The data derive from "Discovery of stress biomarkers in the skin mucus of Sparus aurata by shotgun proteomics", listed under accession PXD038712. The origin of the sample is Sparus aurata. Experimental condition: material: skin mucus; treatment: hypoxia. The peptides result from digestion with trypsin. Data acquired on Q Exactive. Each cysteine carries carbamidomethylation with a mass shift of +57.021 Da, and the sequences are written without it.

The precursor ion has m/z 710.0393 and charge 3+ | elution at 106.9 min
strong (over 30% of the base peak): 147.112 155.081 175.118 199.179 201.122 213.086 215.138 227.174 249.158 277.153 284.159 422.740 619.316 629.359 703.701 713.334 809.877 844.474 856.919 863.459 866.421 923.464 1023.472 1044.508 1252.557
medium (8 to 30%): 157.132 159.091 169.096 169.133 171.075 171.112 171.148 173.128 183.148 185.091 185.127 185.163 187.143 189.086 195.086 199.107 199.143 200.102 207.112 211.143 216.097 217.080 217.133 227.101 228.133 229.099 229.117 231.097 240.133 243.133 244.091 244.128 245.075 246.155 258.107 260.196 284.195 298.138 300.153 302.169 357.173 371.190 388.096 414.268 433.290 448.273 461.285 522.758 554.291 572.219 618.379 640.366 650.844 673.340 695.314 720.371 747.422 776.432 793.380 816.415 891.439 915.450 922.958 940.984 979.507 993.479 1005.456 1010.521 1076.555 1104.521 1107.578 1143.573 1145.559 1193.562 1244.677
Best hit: VVQELALTEGDEPEGITSIK
Probability correct: 0.90
Other possibilities: none
Chemical formula: C92H154N22O35
Theoretical neutral mass: 2127.0947 Da
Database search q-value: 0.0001
Residues whose order the peaks leave open: Q3-A6, L7-E9, G10-E12, G15-I16, T17-S18
Marked peaks: 147.112: y1+; 171.148: a2+; 199.143: b2+; 260.196: y2+; 422.740: y8++; 448.273: y4+; 618.379: y6+; 640.366: b6+; 747.422: y7+; 844.474: y8+; 1145.559: y11+